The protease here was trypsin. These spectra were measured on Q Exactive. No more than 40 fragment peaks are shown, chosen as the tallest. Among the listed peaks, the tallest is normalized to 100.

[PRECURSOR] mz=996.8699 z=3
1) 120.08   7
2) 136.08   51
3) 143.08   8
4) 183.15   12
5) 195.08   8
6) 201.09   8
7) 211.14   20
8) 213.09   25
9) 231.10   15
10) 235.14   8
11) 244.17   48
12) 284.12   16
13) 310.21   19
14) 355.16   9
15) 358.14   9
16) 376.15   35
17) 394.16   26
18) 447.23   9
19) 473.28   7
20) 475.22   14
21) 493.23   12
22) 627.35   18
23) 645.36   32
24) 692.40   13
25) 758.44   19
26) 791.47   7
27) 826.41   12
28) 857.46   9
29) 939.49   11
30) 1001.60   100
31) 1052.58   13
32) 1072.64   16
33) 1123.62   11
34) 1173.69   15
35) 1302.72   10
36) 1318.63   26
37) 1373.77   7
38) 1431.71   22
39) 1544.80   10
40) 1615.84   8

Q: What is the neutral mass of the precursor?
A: 2987.588 Da, from (m/z − 1.00728) × 3.

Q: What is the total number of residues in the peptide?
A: Peptide length = 27 residues.

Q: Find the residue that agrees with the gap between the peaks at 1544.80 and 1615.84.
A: Delta = 71.04; match: alanine (A) (residue mass 71.04).

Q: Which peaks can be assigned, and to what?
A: y2+ +PK at 244.17; y6+ at 692.40; y7+ +V at 791.47; y9+ +PL at 1001.60; y10+ +A at 1072.64; y11+ +T at 1173.69; y12+ +E at 1302.72; y13+ +A at 1373.77; b2+ +ET at 231.10; b3+ +Y at 394.16; b4+ +V at 493.23; b11+ at 1318.63; b12+ +L at 1431.71; b13+ +L at 1544.80; b14+ +A at 1615.84; b2-H2O+ at 213.09; b3-H2O+ at 376.15; b4-H2O+ at 475.22; internal AA at 143.08; internal PL-CO at 183.15; internal AE at 201.09; internal PL at 211.14; internal PLV at 310.21; internal PLVY at 473.28; internal PLVYTA at 645.36; F immonium at 120.08; Y immonium at 136.08

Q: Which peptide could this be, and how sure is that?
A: ETYVFELDLHALLAAETAPLVYTAIPK - 99%

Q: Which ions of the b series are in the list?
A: b2, b3, b4, b11, b12, b13 and b14.